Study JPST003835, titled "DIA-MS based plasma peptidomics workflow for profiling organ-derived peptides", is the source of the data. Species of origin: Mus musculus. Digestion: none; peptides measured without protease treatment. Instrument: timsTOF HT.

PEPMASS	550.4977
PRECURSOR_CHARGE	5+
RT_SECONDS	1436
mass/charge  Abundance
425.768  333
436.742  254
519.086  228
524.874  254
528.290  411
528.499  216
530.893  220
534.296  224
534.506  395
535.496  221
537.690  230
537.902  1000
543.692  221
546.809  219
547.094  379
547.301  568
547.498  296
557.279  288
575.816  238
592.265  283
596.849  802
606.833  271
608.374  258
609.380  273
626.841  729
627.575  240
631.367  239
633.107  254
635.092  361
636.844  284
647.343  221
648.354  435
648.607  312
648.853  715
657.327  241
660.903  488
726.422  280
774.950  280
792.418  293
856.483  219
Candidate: GTSKESAM[Oxidation]KTYVEKVDELKKKYGI
Certainty: 0.90
Not ruled out: n/a
Mods: oxidation on M8 | Calculated monoisotopic mass: 2747.4415 Da | Mass error: +3.8 ppm | Intensity explained: 20% | Bond coverage: 5 of 23 | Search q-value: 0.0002 | From protein: Acyl-CoA-binding protein (Dbi, P31786) | Species: Mus musculus | Observed mass: 2747.452 Da
Fragment annotation:
596.85  y10++
547.09  precursor-NH3^5
792.42  y20+++
592.27  b11-NH3++
774.95  y13++
608.37  y5
537.69  precursor-CH4SO^5
856.48  y14++